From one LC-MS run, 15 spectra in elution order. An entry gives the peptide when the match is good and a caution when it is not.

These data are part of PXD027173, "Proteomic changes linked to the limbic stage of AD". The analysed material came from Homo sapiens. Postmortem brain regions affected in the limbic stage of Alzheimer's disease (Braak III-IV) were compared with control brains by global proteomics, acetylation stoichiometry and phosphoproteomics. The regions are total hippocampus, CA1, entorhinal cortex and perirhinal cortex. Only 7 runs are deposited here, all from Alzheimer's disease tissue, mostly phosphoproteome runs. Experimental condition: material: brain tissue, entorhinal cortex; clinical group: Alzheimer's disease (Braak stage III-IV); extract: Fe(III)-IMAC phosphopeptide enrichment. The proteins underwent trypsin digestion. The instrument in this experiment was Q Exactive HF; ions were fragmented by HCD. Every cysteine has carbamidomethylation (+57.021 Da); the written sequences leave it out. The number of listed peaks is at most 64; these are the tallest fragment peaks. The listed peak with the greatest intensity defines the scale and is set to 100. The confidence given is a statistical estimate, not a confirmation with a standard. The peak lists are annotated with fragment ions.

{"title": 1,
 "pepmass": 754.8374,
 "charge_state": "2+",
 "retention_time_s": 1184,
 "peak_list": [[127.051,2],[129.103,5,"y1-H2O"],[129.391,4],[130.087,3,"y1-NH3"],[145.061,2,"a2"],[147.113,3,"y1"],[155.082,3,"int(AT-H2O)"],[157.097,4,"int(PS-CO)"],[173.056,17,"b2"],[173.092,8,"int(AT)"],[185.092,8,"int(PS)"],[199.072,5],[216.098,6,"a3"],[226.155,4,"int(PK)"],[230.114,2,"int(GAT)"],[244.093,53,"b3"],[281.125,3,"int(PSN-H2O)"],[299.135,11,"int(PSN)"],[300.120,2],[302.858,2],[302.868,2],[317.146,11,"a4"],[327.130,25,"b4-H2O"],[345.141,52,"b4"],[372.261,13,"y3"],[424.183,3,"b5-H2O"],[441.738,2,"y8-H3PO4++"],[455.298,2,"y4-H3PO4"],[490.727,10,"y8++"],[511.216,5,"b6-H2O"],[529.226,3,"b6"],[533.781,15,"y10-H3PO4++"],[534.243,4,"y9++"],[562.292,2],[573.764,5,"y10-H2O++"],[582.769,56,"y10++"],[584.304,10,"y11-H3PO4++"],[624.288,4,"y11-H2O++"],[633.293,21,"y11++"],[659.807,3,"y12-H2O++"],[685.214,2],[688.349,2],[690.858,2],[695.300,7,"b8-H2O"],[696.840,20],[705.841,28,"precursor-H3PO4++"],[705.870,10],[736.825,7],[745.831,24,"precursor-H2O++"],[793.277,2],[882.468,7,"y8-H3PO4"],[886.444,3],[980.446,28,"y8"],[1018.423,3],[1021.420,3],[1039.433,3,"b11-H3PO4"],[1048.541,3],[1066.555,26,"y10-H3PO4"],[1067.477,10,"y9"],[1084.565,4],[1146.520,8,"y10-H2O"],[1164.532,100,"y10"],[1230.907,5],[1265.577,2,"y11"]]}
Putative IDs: {"DGATPSPSNET(ph)PKK": 0.75, "DGATPSPS(ph)NETPKK": 0.20}
Same sequence; the site is what is uncertain.

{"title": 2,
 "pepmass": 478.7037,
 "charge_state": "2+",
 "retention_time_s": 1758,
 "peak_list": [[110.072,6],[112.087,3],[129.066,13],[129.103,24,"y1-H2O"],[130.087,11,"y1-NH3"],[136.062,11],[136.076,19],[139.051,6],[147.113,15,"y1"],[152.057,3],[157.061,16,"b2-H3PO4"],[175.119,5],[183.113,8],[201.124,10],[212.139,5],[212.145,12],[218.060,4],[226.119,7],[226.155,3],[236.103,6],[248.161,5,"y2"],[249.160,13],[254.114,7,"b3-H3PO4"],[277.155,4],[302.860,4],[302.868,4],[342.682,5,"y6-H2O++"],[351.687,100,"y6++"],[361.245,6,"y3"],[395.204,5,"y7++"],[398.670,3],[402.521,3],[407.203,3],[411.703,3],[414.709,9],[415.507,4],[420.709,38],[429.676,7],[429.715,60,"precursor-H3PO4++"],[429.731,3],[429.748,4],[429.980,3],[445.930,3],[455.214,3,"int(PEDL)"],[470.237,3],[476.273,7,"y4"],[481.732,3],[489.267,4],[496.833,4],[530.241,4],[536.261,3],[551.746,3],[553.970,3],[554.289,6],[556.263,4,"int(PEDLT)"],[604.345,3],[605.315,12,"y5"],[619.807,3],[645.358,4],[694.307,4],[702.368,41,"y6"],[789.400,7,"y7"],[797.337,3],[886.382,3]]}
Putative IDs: {"S(ph)SPEDLTK": 0.95, "SS(ph)PEDLTK": 0.05}
Same sequence; the site is what is uncertain.

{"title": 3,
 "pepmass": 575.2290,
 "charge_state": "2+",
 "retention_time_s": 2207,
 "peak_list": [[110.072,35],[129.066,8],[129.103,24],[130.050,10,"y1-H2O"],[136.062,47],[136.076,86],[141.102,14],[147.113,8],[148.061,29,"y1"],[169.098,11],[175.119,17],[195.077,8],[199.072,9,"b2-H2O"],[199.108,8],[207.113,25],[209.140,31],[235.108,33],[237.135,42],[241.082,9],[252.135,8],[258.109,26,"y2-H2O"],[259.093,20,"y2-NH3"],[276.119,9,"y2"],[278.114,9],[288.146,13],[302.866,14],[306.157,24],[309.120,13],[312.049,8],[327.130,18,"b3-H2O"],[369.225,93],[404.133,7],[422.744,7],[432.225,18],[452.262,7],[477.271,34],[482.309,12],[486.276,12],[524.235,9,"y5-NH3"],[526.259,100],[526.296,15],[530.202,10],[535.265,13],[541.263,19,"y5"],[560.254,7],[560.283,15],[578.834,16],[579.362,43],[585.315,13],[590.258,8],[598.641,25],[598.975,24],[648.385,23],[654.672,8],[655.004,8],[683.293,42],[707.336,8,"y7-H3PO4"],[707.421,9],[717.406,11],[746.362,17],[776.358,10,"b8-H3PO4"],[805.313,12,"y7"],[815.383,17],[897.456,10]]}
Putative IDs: {"ESQPS(ph)PPAQE": 0.70, "ES(ph)QPSPPAQE": 0.15, "another sequence or form": 0.15}
Same sequence; the site is what is uncertain.

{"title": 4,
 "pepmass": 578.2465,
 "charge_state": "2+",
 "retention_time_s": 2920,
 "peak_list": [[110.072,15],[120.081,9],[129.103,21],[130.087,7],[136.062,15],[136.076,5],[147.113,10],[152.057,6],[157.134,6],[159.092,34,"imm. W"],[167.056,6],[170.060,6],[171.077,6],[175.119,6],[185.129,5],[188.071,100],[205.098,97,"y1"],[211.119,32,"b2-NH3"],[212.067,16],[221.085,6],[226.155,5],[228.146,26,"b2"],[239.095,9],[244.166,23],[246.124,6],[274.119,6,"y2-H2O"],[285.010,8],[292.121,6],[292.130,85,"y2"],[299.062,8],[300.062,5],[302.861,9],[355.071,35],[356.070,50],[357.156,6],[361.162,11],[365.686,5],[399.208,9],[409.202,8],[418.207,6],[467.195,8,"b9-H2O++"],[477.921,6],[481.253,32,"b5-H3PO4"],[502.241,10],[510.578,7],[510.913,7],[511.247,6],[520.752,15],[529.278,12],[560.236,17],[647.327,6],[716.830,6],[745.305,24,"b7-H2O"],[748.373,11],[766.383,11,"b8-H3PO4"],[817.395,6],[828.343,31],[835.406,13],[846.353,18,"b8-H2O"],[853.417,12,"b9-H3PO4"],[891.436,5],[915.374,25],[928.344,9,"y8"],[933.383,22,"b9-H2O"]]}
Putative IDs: {"ARPSS(ph)PSTSW": 0.75, "ARPS(ph)SPSTSW": 0.10, "another sequence or form": 0.15}
Same sequence; the site is what is uncertain.

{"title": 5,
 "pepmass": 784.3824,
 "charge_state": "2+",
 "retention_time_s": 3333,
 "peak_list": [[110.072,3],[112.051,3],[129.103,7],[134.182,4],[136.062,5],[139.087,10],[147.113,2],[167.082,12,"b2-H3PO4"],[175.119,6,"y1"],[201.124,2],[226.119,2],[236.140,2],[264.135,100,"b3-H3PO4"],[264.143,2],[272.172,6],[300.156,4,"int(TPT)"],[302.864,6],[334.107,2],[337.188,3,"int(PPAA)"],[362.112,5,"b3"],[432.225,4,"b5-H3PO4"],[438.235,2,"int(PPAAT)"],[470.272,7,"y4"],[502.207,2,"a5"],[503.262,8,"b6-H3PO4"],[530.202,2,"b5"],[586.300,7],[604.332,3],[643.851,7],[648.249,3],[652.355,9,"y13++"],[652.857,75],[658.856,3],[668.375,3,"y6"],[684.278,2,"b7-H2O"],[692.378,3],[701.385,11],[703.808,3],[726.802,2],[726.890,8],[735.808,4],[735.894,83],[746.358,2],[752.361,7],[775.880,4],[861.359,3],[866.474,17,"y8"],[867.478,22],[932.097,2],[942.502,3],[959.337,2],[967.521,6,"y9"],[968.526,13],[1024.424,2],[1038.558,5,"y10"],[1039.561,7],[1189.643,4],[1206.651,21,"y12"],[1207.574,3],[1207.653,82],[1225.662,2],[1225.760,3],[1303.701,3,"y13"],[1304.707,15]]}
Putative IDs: {"S(ph)PPPAATPTPTPPTR": 0.99}

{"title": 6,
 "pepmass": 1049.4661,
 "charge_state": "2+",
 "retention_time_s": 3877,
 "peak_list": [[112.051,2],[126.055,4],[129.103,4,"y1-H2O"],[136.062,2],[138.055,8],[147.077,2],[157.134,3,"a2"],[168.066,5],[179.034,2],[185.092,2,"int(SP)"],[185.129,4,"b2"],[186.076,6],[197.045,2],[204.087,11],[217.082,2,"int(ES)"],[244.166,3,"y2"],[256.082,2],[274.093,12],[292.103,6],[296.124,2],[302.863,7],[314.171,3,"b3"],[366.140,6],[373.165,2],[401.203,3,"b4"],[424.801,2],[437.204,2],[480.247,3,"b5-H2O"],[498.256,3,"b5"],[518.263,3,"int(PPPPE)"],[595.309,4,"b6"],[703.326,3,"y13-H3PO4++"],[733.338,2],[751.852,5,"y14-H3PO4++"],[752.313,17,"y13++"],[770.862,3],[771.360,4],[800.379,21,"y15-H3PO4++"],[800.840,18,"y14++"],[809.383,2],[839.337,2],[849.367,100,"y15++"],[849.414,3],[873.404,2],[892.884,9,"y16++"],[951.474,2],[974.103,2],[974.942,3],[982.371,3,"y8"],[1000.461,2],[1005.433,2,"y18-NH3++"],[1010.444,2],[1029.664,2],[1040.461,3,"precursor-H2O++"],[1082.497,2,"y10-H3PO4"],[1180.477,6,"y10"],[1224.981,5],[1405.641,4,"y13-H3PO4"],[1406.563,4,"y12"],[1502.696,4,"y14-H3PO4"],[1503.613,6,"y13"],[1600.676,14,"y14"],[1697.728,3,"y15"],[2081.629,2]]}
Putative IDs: {"AIESPPPPEPTPADCQS(ph)PK": 0.98}

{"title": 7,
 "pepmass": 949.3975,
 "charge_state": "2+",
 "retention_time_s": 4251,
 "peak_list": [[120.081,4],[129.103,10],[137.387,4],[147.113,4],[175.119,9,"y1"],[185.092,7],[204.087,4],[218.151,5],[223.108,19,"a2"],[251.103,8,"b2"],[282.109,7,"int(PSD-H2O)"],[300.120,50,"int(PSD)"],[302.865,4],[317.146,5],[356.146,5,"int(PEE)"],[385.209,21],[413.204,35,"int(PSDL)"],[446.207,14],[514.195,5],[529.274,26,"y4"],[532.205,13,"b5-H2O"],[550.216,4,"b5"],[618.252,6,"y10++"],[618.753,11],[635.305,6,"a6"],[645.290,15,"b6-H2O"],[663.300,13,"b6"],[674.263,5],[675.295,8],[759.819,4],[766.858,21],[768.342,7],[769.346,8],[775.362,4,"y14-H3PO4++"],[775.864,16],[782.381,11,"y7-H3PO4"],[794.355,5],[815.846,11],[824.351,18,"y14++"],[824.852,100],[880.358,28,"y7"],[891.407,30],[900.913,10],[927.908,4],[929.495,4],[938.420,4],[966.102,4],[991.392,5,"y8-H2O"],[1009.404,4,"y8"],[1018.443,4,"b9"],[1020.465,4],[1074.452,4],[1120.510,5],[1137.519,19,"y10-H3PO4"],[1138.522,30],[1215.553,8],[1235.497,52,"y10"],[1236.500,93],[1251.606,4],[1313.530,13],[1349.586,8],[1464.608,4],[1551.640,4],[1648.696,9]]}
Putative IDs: {"SYPSDLPEEPSS(ph)PQER": 0.65, "SYPSDLPEEPS(ph)SPQER": 0.20}
Same sequence; the site is what is uncertain.

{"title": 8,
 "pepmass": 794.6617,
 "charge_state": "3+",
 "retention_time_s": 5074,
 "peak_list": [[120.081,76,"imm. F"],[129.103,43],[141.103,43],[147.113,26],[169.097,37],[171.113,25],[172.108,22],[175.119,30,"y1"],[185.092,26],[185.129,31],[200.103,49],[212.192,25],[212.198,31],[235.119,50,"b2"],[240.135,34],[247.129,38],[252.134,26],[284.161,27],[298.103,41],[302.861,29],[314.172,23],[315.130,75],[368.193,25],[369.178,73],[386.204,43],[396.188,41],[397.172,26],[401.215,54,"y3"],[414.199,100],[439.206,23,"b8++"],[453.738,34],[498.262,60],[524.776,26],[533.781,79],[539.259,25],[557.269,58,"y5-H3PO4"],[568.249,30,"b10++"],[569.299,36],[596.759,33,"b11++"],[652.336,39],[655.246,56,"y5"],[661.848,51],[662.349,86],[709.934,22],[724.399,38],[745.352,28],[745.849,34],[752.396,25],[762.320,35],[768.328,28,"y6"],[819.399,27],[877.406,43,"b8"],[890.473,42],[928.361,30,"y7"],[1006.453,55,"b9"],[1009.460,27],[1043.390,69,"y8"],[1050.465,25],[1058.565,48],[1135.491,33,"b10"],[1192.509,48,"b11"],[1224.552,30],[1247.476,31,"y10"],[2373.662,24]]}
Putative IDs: {"PHPSISEEEEGFDCLSS(ph)PER": 0.90, "PHPSISEEEEGFDCLS(ph)SPER": 0.05}
Same sequence; the site is what is uncertain.

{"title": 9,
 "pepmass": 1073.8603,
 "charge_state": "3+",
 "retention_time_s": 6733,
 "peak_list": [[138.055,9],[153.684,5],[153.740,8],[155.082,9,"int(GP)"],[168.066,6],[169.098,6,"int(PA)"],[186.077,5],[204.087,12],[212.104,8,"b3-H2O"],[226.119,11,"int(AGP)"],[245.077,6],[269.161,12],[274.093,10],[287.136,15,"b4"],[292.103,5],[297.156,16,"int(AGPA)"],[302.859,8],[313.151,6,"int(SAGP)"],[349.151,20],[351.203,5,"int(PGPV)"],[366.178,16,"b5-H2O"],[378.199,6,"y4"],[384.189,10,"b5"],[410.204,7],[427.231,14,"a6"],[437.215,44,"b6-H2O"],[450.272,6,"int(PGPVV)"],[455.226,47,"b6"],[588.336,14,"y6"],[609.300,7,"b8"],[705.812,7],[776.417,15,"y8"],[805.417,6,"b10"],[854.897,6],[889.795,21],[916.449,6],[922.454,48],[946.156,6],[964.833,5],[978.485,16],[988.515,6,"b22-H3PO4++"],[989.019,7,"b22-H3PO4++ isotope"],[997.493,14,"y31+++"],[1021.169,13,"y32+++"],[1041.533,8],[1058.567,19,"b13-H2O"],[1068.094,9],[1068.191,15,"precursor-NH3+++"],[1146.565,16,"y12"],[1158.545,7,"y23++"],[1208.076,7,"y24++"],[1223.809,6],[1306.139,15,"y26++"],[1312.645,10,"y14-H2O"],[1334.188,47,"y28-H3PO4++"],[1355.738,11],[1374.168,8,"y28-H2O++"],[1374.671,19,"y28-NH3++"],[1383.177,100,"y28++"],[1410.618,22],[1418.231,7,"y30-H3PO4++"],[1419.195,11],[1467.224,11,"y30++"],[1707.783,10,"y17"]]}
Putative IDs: {"ASAGPAPGPVVTAEGLHPS(ph)LPSPTGN(deam)STPLGSSK": 0.90}

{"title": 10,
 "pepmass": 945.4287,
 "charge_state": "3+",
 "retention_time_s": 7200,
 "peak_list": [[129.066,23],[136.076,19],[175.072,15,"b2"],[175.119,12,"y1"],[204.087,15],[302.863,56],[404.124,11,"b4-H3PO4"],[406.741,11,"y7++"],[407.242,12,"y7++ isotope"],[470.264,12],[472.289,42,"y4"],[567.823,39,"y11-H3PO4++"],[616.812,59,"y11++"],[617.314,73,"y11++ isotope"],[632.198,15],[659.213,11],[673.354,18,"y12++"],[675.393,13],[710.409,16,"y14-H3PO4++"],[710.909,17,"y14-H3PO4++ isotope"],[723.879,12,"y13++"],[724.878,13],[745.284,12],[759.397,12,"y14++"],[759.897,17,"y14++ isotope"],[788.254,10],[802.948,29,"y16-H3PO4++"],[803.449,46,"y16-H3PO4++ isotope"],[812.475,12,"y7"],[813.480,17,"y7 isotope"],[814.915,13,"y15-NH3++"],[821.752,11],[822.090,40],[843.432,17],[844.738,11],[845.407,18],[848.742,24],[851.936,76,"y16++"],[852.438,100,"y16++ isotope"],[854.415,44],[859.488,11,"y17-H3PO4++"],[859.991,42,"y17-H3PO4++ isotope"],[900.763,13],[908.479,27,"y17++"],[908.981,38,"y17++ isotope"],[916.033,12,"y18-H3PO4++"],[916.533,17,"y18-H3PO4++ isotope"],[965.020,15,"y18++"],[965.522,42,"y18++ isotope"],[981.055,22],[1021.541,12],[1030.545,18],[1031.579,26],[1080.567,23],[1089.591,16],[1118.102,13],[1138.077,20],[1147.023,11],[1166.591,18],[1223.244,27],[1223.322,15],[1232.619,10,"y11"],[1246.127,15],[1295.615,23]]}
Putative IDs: {"SSS(ph)CGDTELLGQATLPVGS(ph)PSRPLSR at M+2": 0.65, "SSSCGDT(ph)ELLGQATLPVGS(ph)PSRPLSR at M+2": 0.10, "S(ph)SSCGDTELLGQATLPVGS(ph)PSRPLSR at M+2": 0.10, "SS(ph)SCGDTELLGQATLPVGS(ph)PSRPLSR at M+2": 0.05}
Same sequence; the site is what is uncertain.

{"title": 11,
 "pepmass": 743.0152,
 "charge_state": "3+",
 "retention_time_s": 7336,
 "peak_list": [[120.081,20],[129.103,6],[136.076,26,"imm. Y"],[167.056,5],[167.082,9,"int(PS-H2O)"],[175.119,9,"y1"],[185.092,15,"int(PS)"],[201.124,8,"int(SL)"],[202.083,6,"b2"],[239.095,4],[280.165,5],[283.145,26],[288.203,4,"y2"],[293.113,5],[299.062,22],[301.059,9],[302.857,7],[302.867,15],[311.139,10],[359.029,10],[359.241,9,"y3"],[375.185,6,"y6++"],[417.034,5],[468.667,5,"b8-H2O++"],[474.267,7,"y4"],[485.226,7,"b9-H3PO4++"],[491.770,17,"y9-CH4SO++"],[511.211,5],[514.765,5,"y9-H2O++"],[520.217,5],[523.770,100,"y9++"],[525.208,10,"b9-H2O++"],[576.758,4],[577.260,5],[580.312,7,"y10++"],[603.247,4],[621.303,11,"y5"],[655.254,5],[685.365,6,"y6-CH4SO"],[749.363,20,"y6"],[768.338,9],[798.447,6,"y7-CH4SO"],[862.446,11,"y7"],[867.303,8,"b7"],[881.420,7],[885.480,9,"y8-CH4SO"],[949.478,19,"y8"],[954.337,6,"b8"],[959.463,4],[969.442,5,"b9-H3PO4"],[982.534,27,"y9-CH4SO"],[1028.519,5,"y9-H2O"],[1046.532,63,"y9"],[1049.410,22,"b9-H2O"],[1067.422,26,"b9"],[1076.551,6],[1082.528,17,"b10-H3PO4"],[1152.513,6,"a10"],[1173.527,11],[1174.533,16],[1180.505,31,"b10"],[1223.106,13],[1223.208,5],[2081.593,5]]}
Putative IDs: {"SNS(ph)PTHYSLLPSLQM(ox)DALR at M+1": 0.85, "SNSPT(ph)HYSLLPSLQM(ox)DALR at M+1": 0.15}
Same sequence; the site is what is uncertain.

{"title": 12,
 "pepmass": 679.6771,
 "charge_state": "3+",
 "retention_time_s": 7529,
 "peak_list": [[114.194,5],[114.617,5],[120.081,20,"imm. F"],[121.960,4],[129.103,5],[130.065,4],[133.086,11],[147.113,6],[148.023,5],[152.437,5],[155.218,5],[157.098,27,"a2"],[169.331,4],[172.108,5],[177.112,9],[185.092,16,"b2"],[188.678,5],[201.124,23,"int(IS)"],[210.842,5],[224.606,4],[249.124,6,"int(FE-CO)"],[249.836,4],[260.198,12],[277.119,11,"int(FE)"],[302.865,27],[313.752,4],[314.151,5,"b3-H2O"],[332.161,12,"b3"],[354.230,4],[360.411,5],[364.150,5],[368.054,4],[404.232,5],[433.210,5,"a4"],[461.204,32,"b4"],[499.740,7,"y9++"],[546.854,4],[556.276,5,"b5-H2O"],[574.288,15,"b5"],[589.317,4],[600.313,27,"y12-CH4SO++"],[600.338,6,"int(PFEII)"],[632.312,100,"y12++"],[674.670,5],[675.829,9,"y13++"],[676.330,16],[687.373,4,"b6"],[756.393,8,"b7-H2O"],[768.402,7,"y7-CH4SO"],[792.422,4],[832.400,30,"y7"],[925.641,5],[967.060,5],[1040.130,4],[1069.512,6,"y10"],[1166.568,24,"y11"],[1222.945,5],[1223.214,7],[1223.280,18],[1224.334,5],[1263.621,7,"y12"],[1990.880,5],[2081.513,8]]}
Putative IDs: {"SPFEIISPPAS(-h2o)PPEM(ox)VGQR": 0.85, "another sequence or form": 0.15}

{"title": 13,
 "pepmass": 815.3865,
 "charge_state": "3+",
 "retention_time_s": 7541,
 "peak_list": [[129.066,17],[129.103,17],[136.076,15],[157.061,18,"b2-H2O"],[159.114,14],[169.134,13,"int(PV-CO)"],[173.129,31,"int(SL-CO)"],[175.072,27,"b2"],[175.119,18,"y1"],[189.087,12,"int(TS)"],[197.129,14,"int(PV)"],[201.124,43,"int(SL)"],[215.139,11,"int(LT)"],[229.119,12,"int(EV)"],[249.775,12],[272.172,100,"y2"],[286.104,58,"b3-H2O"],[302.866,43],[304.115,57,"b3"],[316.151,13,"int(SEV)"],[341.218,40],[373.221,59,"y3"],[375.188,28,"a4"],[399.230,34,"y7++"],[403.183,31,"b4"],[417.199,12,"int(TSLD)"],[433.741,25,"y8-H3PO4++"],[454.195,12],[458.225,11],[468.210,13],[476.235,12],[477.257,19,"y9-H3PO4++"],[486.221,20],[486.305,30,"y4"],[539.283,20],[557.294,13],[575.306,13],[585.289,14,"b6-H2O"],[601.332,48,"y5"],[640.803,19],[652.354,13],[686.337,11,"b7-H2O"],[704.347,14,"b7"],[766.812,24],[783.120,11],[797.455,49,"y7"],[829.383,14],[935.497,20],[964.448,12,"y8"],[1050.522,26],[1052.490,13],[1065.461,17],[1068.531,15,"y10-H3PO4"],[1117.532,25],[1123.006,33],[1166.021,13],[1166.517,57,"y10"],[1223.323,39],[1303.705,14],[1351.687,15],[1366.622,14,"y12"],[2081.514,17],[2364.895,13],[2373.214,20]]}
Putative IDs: {"SSEVSLTSSVTSLDSS(ph)PVDLTPR": 0.98}

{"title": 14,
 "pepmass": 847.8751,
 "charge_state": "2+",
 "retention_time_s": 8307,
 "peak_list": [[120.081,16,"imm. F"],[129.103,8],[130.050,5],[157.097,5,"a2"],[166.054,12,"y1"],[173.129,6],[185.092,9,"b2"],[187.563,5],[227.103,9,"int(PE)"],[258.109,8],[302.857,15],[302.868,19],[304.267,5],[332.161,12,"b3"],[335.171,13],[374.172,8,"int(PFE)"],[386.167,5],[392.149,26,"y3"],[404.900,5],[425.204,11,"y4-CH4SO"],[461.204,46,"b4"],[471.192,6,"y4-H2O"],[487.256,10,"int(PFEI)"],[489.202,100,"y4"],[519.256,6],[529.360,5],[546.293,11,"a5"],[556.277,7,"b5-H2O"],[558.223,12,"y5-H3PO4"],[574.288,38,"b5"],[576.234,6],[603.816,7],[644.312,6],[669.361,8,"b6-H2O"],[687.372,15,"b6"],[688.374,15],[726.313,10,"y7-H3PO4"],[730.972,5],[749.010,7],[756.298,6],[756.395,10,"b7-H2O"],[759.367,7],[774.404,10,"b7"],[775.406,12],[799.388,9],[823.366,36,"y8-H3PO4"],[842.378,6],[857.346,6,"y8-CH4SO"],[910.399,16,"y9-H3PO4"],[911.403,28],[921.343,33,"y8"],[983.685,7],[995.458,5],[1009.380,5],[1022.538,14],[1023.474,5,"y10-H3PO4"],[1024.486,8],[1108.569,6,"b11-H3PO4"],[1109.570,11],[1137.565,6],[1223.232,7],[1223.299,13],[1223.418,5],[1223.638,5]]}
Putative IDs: {"SPFEIISPPAS(ph)PPEM(ox)": 0.99}

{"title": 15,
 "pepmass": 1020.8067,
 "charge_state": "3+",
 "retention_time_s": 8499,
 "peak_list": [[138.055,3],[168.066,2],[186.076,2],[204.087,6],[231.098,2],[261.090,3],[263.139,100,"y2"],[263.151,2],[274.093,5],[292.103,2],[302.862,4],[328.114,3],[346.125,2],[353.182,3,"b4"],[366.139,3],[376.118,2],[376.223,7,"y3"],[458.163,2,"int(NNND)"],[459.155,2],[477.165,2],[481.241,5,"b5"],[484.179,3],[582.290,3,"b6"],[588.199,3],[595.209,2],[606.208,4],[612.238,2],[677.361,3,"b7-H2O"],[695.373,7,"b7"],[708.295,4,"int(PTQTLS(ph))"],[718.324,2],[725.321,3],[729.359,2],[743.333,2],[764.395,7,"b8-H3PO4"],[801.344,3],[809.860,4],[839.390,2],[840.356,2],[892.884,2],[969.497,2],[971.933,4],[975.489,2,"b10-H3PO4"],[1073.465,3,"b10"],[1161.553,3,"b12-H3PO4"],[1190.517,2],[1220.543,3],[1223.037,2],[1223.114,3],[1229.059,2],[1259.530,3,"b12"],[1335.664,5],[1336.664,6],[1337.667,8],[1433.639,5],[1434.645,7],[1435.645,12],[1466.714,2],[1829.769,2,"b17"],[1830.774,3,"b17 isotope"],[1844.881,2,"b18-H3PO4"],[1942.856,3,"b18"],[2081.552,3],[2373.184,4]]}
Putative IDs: {"PGPTQTLS(ph)PNGENNNDIIQDNNGTIIPF": 0.90}